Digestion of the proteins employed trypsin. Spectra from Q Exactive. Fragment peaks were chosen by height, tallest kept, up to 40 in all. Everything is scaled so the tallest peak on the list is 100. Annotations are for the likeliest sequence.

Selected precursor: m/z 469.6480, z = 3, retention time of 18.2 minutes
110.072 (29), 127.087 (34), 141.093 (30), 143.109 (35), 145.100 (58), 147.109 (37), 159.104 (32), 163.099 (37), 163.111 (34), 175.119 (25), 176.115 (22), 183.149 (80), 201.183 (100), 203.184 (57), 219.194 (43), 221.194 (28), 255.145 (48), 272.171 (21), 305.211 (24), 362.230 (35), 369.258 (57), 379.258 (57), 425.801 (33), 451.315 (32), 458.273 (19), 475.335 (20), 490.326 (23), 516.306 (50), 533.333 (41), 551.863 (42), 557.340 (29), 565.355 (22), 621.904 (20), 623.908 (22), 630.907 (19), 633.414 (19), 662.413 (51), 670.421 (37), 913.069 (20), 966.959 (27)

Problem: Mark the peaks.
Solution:
ion	m/z
y(1)	175.12
y(2)-NH3	255.15
y(2)	272.17
tag ion	305.21
b(1)++	369.26
b(2)++	425.80
y(4)	458.27
b(3)++	475.34
y(5)	557.34
y(6)	670.42

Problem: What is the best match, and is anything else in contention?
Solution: (+304.21)-K(+304.21)LVVSPR
How sure: 0.98

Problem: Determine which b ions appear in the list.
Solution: b1, b2 and b3.

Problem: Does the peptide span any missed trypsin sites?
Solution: Missed cleavages: 1; C-terminal to K1.